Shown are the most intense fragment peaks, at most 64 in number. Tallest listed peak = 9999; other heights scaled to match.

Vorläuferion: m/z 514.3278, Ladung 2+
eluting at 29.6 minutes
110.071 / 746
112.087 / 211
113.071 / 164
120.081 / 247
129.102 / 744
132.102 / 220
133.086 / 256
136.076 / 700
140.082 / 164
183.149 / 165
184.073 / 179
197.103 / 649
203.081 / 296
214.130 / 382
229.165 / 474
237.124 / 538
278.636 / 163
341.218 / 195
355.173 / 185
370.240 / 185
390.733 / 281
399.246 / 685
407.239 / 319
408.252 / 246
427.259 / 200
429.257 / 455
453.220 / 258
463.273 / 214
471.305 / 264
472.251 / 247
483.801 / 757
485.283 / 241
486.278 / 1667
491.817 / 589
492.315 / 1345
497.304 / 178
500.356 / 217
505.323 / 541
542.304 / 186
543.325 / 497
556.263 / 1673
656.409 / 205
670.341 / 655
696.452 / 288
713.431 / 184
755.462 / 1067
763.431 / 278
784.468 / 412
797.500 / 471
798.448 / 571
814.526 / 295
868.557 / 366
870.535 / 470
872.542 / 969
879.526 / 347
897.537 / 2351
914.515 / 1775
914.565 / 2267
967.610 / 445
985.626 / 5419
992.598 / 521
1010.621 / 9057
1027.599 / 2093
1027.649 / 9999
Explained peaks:
132.10,y1 +L
500.36,y4 +IRV
814.53,y7 +TGR
214.13,b2 +GR
399.25,b7^2+
696.45,y6-NH3
197.10,b2-NH3
355.17,b4-NH3
390.73,b7-NH3^2+
879.53,b8-NH3
505.32,precursor-H2O^2+
1027.65,precursor
112.09,immonium R-NH3
Best hit: GRTGRIRVL (probable, 90%)
Chemical formula: C43H82N18O11; Calculated mass: 1026.6410 Da; Mass error: +0.0 ppm; Share of listed intensity explained: 24%; Cleavages seen: 4 of 8; From protein: Dystrophin (DMD, P11532); Observed mass: 1026.641 Da

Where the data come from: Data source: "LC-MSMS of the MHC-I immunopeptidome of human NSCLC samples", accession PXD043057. Organism(s): Homo sapiens. Sample details: material: lung tumor tissue; clinical group: non-small cell lung carcinoma; extract: MHC class I immunoprecipitation (W6/32), eluted peptides. No protease digestion was performed before the peptides were measured. Data acquired on orbitrap.